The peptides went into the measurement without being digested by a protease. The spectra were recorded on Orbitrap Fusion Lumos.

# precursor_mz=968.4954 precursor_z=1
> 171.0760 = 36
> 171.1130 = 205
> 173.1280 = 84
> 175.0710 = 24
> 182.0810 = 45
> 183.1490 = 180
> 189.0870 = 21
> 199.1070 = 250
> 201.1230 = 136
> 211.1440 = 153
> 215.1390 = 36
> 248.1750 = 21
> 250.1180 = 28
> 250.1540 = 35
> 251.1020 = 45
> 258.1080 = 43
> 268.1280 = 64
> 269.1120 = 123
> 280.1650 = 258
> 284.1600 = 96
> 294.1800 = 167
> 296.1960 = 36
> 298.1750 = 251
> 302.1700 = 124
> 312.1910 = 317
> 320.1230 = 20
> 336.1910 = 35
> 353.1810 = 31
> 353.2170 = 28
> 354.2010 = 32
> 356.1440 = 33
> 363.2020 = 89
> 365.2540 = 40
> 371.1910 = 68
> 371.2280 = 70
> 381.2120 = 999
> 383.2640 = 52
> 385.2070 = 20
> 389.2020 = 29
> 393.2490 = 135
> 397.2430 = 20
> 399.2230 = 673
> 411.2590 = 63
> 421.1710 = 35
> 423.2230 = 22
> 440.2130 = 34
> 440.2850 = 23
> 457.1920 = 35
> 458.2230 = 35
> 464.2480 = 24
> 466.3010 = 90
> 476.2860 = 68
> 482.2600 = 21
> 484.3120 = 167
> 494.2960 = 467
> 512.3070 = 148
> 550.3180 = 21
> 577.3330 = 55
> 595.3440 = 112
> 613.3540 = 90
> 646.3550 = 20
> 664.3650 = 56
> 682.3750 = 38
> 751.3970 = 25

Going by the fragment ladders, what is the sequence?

With m/z 968.4954 and charge 1+, the precursor has a neutral mass of 967.488 Da.

Reading the y ions from the C-terminus, with water plus a proton (19.018) as the start:
y1 182.0810: +163.0632 = Y
y2 269.1120: +87.0310 = S
y3 356.1440: +87.0320 = S
y4 457.1920: +101.0480 = T
Last y ion to whole peptide (MH+): 511.30 = unidentified residues

Here is the b series, read from the N-terminus and starting from a proton (1.007):
b2 199.1070: +198.0997 = tentatively P + T, order unknown
b3 312.1910: +113.0840 = L/I
b4 399.2230: +87.0320 = S
b5 512.3070: +113.0840 = L/I
b6 613.3540: +101.0470 = T
Spacing between the final b ion and MH+ minus water: 337.13 = unidentified residues

Reading, N- to C-terminus: [198.0997]LSLTSSY (unresolved stretches are given as masses). Mass does not tell L from I, so L stands for either.

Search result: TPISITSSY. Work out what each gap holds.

198.0997: TP, 198.100 by calculation
The peptide's calculated mass is 967.486 Da.

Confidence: 99%
Identified fragments: 182.0810 -> y(1), 269.1120 -> y(2), 356.1440 -> y(3), 457.1920 -> y(4), 199.1070 -> b(2), 312.1910 -> b(3), 399.2230 -> b(4), 512.3070 -> b(5), 613.3540 -> b(6), 251.1020 -> y(2)-H2O, 381.2120 -> b(4)-H2O, 494.2960 -> b(5)-H2O, 595.3440 -> b(6)-H2O, 682.3750 -> b(7)-H2O, 171.1130 -> a(2), 371.2280 -> a(4), 484.3120 -> a(5), 171.0760 -> internal-TS-H2O, 173.1280 -> internal-IS-CO, 175.0710 -> internal-SS, 183.1490 -> internal-PI-CO, 189.0870 -> internal-TS, 201.1230 -> internal-IS, 211.1440 -> internal-PI, 215.1390 -> internal-IT, 280.1650 -> internal-PIS-H2O, 284.1600 -> internal-SIT-H2O, 298.1750 -> internal-PIS, 302.1700 -> internal-SIT, 389.2020 -> internal-SITS, 411.2590 -> internal-PISI